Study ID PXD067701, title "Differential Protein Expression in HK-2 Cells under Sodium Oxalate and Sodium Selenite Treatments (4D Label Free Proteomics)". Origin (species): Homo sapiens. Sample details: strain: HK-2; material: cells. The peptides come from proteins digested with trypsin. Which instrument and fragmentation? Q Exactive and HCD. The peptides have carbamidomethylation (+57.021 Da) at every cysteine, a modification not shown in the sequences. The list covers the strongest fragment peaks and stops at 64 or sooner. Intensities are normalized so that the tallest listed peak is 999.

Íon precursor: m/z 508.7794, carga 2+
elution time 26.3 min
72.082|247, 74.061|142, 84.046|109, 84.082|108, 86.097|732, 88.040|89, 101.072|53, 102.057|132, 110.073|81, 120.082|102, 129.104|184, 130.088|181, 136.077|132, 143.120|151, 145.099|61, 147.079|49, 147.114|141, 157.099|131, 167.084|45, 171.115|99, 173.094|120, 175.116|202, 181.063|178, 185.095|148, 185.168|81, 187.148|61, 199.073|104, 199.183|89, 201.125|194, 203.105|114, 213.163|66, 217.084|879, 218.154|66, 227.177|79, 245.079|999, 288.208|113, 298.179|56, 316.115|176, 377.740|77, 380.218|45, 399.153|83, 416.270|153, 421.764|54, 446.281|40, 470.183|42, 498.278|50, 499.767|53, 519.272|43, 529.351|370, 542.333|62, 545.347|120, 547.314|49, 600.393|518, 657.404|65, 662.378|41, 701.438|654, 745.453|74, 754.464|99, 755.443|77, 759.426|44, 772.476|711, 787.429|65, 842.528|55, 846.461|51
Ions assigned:
y1 +R 175.116
y2 +L 288.208
y3 +Q 416.270
y4 +L 529.351
y5 +A 600.393
y6 +T 701.438
y7 +A 772.476
b2 +DE 245.079
b3 +A 316.115
y7-H2O 754.464
y7-NH3 755.443
y7-H2O 2+ 377.740
b4-H2O 399.153
b5-H2O 470.183
a1 88.040
a2 217.084
p-H2O 2+ 499.767
internal-AT-CO 145.099
internal-AT 173.094
T immonium 74.061
E-H2O immonium 84.046
L/I immonium 86.097
Q immonium 101.072
E immonium 102.057
Rank 1: DEATALQLR
ID confidence: 0.99
Elemental formula: C42H73N13O16; Calculated monoisotopic mass: 1015.5298 Da; Matched intensity: 64%; Bonds covered: 7 of 8; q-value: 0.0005; From protein: Plectin (PLEC, Q15149); Species: Homo sapiens; Specificity: one end was not made by the enzyme; Residues the ladder does not order: D1-E2